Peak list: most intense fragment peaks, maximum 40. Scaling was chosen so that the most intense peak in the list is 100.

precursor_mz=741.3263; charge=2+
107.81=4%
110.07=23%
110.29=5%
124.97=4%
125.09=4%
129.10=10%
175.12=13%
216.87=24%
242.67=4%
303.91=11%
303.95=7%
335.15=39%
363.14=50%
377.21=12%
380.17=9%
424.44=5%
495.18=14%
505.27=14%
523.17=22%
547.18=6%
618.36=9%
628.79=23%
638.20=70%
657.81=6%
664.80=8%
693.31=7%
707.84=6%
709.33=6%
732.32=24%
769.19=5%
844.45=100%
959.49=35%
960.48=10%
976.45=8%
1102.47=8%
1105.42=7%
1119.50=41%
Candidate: AN[Ammonia-loss]GHC[Carbamidomethyl]DPEIQTTR
Certainty: medium
Peak annotations:
- immonium H, 110.07
- y1, 175.12
- a4, 335.15
- b4, 363.14
- y3, 377.21
- a5, 495.18
- y4, 505.27
- b5, 523.17
- y5, 618.36
- y10++, 628.79
- b6, 638.20
- parent-H2O++, 732.32
- y7, 844.45
- y8, 959.49
- y9-NH3, 1102.47
- y9, 1119.50

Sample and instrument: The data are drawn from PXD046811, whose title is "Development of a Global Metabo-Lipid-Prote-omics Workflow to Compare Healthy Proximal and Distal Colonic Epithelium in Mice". The biological source of the sample is Mus musculus. Sample conditions: genotype: wild type; health: healthy. Proteins were proteolysed with trypsin. MS instrument: Q Exactive HF-X | fragmentation: HCD.